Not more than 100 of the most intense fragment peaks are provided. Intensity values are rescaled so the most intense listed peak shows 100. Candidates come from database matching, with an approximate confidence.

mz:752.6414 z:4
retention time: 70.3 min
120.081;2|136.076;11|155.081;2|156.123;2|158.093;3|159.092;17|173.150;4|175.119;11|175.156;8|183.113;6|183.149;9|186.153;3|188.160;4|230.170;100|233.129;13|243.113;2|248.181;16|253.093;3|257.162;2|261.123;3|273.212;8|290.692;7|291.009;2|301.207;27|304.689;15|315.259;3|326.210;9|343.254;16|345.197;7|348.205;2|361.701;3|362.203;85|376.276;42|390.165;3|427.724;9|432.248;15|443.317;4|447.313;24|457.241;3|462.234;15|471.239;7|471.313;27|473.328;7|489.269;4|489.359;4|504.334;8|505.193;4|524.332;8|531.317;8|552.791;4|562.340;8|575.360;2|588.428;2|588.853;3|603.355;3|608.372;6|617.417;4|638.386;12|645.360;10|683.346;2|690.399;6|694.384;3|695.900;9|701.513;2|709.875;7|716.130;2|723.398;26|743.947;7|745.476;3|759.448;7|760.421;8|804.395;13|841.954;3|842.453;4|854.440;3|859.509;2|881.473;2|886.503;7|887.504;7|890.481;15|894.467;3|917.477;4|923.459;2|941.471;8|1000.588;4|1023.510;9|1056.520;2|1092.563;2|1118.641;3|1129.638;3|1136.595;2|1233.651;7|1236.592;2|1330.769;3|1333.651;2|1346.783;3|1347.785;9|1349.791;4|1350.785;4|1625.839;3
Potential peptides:
#1 (tmt)-LQHDMSWTPYEDVEK(tmt)QDAK(tmt), confident, 99%
Modified residues: a TMT 6/10/11-plex tag on the N-terminus, a TMT 6/10/11-plex tag on K15 and a TMT 6/10/11-plex tag on K19
Chemical formula: C125[13C]12H210N29[15N]3O41S
Calculated mass: 3006.5366 Da
Intensity explained: 61%
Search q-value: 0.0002
From protein: Uncharacterized protein C1orf50 homolog (Q5EBG8)
Position in protein: 154-172
Species: Mus musculus
Precursor neutral mass: 3006.536 Da
Order taken from the database: W7-T8
Explained peaks: 136.08 = immonium Y; 159.09 = immonium W; 230.17 = tag ion; 233.13 = int(PY-CO); 253.09 = int(HD); 261.12 = int(PY); 304.69 = b3^2; 315.26 = a1; 343.25 = b1; 362.20 = b4^2; 376.28 = y1; 390.17 = int(PYE); 427.72 = b5^2; 443.32 = a2; 447.31 = y2; 462.23 = b6-H2O^2; 471.24 = b6^2; 471.31 = b2; 505.19 = int(PYED); 524.33 = y5^2; 562.34 = y3; 588.85 = y6^2; 608.37 = b3; 638.39 = y7^2; 690.40 = y4; 695.90 = y8^2; 723.40 = b4; 760.42 = y9^2; 841.95 = y10^2; 842.45 = y10^2 M+1; 854.44 = b5; 881.47 = y11-H2O^2; 890.48 = y11^2; 923.46 = b6-H2O; 941.47 = b6

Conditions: The sample is from Mus musculus. Proteolytic enzyme: trypsin. Mass spectrometer: Q Exactive HF.